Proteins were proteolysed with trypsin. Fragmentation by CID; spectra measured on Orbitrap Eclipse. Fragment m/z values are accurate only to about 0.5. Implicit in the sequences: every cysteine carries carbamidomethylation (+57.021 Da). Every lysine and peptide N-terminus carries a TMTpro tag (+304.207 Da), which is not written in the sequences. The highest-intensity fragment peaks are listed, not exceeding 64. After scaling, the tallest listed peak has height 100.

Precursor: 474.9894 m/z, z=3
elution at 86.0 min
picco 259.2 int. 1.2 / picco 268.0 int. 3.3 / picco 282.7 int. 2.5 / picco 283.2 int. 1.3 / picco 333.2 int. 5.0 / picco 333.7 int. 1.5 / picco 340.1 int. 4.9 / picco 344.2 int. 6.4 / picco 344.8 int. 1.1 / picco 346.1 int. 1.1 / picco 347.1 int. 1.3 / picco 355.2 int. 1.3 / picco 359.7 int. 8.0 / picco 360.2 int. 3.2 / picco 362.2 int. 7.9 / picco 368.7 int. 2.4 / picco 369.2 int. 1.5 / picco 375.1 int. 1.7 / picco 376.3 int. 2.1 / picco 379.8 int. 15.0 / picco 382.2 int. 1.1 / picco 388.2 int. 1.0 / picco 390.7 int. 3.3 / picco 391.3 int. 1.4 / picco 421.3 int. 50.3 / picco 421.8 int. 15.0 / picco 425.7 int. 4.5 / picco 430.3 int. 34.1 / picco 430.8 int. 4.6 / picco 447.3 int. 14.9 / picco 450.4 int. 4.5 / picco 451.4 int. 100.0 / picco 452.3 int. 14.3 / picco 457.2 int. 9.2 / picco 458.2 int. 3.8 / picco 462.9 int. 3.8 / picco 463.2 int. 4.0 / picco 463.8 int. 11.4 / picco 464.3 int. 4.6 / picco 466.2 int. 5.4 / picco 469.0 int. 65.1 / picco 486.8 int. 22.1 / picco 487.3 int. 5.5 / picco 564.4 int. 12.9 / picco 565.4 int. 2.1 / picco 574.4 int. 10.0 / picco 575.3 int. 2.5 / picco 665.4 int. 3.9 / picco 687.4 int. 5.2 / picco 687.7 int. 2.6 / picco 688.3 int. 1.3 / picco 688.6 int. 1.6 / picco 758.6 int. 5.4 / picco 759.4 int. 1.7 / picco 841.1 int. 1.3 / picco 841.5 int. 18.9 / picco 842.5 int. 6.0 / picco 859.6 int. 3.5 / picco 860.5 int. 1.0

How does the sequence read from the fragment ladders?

The neutral mass of the precursor (m/z 474.9894, 3+) is 1421.946 Da.

y ladder as read from the C-terminus, with water plus a proton (19.018) as the base:
y1 451.4: +432.4 = K(+304.21)
y2 564.4: +113.0 = L/I
y3 665.4: +101.0 = T
From the end of the y ladder to the whole peptide (MH+): 757.6 = an unassigned stretch

The b series is read from the N-terminus and starts from a proton (1.007):
b 574.4: +573.4 = a gap that fits L/I + R, after taking off the terminal +304.21 (order open)
b 687.4: +113.0 = L/I
b 758.6: +71.2 = A
b 859.6: +101.0 = T
From the last b ion up to MH+ less water: 545.3 = a gap that fits K(+304.21) + L/I (order open)

These singly charged ions give only part of the sequence: [573.4]LATLK. L is written for L/I.

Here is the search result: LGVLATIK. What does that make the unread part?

Gap 573.4 -> [TMTpro]-LGV (573.381)
Calculated mass 1421.947 Da; observed 1421.946 Da.

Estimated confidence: high, 99%
Fragment annotation: 451.4 = y1 | 564.4 = y2 | 282.7 = y2++ | 665.4 = y3 | 368.7 = y4++ | 574.4 = b3 | 687.4 = b4 | 344.2 = b4++ | 758.6 = b5 | 379.8 = b5++ | 859.6 = b6 | 430.3 = b6++ | 486.8 = b7++ | 841.5 = b6-H2O | 421.3 = b6-H2O++ | 447.3 = a2 | 469.0 = parent-H2O+++ | 452.3 = y1 isotope | 565.4 = y2 isotope | 575.3 = b3 isotope | 759.4 = b5 isotope | 842.5 = b6-H2O isotope | 860.5 = b6 isotope